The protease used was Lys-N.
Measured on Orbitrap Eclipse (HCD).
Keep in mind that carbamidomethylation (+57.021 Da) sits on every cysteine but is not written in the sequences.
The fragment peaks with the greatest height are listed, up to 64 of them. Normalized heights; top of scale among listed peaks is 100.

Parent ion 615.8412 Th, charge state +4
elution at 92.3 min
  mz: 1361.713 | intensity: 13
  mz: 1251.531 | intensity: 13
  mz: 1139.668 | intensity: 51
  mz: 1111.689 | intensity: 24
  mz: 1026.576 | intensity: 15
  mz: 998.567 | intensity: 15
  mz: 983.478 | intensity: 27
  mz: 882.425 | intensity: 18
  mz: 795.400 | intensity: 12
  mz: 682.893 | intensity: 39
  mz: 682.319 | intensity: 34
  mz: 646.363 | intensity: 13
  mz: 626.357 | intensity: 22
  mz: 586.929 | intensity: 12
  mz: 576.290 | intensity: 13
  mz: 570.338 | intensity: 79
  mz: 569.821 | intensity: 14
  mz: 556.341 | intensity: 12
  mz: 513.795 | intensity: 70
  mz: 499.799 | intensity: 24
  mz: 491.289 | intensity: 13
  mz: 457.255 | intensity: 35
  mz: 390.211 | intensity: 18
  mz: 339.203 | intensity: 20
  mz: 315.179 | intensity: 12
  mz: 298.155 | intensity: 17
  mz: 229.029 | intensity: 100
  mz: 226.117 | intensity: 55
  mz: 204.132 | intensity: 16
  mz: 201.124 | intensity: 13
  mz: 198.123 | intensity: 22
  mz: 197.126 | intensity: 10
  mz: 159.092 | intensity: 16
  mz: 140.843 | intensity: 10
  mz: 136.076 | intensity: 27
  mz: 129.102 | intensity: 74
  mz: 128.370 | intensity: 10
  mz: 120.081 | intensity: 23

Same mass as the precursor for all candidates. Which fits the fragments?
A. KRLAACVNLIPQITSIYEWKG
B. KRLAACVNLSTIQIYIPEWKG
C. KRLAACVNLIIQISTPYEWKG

Choice A, KRLAACVNLIPQITSIYEWKG. Ion types: b and y; matched: 12 for A, 5 for B and 8 for C.

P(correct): 0.99
Fragment matches: {"570.338": "b10^2", "513.795": "b9^2", "226.117": "internal PQ", "1139.668": "b10", "682.893": "b12^2", "457.255": "b8^2", "682.319": "y5", "136.076": "immonium Y", "983.478": "y8", "198.123": "internal PQ-CO", "339.203": "internal IPQ", "390.211": "y3", "882.425": "y7", "204.132": "y2", "159.092": "immonium W", "1026.576": "b9", "201.124": "internal SI", "795.400": "y6", "315.179": "internal WK"}